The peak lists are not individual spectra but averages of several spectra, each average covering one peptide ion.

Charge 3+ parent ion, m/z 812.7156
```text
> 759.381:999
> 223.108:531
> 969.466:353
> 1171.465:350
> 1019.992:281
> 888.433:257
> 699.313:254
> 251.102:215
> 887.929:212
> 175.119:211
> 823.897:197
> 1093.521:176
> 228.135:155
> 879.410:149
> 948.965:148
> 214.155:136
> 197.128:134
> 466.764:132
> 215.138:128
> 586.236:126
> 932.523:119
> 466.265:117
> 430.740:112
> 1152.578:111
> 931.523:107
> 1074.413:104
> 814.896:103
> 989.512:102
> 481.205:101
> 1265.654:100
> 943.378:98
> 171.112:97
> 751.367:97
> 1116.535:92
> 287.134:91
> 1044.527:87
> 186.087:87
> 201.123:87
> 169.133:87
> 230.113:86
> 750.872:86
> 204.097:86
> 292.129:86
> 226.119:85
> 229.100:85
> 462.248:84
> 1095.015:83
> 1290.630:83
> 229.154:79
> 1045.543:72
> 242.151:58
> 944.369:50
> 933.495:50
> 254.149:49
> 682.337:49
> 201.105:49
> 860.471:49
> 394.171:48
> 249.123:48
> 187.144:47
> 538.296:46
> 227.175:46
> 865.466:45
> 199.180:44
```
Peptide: SYFTYQEPGVMSADRLEGVMR
Certainty: 99%
PTMs: none | Chemical formula: C106H162N28O34S2 | Intensity explained: 53% | From protein: Maltose operon periplasmic protein (malM, P03841) | Location: 127-147 | Order not fixed by the main ion series: S1-Y2, P8-G9, V10-D14, R15-E17, G18-M20
Peaks accounted for:
175.119  y1
223.108  a2
249.123  int FT
251.102  b2
254.149  int PGV
292.129  int YQ
430.740  y7^2
462.248  y4
481.205  b4-H2O
682.337  y12^2
750.872  y14-NH3^2
751.367  y14-NH3^2 isotope
759.381  y14^2
814.896  y15-H2O^2
823.897  y15^2
860.471  y7
879.410  y16-NH3^2
887.929  y16^2
888.433  y16^2 isotope
969.466  y17^2
1019.992  y18^2
1093.521  y19^2
1116.535  y10-NH3

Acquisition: The sample was obtained from Escherichia coli. Fragmentation was done with HCD.